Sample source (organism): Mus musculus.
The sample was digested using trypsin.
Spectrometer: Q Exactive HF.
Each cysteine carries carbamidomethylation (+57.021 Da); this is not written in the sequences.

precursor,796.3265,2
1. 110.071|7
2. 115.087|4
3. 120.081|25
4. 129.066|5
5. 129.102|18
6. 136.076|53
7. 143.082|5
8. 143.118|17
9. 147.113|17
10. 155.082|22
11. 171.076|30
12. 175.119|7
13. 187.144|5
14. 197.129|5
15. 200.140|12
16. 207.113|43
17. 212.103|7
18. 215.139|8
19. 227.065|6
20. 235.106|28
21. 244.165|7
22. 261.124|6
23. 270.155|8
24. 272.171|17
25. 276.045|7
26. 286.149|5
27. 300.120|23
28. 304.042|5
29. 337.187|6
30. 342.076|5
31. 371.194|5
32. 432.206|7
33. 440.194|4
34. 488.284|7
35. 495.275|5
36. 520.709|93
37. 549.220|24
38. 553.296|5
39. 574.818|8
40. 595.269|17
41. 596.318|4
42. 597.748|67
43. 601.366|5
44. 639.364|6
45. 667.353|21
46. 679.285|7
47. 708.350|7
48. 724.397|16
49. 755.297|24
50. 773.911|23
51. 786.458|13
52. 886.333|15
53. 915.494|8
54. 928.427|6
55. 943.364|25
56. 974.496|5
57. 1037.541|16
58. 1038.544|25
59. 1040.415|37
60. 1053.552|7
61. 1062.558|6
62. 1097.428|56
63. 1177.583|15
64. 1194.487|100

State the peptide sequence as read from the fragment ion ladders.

In neutral form, the 2+ precursor at m/z 796.3265 has a mass of 1590.638 Da.

y series, C-terminal residue first, counted from water plus a proton (19.018):
y1 175.119: +156.101 = R
y2 272.171: +97.052 = P
y3 432.206: +160.035 = C(+57.02)
y4 595.269: +163.063 = Y
y5 755.297: +160.028 = C(+57.02)
y6 886.333: +131.036 = M
y7 943.364: +57.031 = G
y8 1040.415: +97.051 = P
y9 1097.428: +57.013 = G
y10 1194.487: +97.059 = P
Last y ion to MH+: 397.16 = a stretch of undetermined residues

Partial sequence: [397.16]PGPGMCYCPR.

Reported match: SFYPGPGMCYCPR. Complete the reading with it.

Gap 397.16 -> SFY (397.164)
The peptide's calculated mass is 1590.642 Da.

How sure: very high, 99%
Assigned peaks: imm. F at 120.081 | imm. Y at 136.076 | PG internal at 155.082 | y1 at 175.119 | a2 at 207.113 | GPG internal at 212.103 | b2 at 235.106 | YP internal at 261.124 | y2 at 272.171 | y3 at 432.206 | PGPGM internal at 440.194 | y8^2 at 520.709 | y9^2 at 549.220 | y4 at 595.269 | y10^2 at 597.748 | y11^2 at 679.285 | y5 at 755.297 | y6 at 886.333 | y7 at 943.364 | y8 at 1040.415 | y9 at 1097.428 | y10 at 1194.487